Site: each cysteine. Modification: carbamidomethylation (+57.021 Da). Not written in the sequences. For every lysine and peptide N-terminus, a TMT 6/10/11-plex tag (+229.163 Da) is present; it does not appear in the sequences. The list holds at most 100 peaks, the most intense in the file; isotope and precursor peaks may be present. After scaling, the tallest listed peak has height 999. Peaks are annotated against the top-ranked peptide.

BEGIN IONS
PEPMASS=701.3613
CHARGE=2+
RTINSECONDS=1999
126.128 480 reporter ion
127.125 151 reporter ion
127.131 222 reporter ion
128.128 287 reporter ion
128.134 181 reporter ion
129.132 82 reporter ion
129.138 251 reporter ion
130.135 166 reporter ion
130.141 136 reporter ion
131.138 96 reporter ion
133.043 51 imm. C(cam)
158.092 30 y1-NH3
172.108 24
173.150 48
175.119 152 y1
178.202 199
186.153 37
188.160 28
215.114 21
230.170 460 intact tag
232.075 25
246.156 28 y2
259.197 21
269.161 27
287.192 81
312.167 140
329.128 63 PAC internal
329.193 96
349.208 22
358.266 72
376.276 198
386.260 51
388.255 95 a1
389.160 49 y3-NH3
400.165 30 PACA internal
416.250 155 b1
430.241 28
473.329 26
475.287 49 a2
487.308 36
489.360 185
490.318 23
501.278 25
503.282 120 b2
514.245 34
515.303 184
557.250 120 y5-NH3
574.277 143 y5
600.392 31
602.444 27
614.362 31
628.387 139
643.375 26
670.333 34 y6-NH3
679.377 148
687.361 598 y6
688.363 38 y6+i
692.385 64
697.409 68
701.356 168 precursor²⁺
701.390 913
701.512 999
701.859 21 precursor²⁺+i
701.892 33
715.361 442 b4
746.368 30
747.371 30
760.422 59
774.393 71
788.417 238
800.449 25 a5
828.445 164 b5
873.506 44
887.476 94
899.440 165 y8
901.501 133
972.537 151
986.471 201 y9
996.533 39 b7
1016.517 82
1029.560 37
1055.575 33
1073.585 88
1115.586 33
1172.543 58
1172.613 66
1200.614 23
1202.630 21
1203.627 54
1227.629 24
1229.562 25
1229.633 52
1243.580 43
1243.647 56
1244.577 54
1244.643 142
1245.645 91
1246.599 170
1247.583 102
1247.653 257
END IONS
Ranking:
* WSPDIPACAR, 99%
Calculated monoisotopic mass: 1400.7074 Da
Apparently also in the isolation window: GVEICIATPGR/2 at m/z 701.39, with 329.193 y3, 386.260 b2, 430.241 y4, 501.278 y5, 515.303 b3, 614.362 y6, 628.387 b4, 774.393 y7, 788.417 b5, 887.476 y8, 901.501 b6, 972.537 b7, 1016.517 y9, 1073.585 b8, 1115.586 y10

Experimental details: The analysed material came from Mus musculus. Conditions of this sample: run type: fraction series; material: liver; genotype: Hlcs floxed; time: 24 h fasted; tmt mix: eGFP-injected control and iCre-injected Hlcs liver knockout; fraction: 1. Proteins were proteolysed with trypsin. The peptide ions were fragmented by HCD; the mass spectrometer was Orbitrap Fusion Lumos.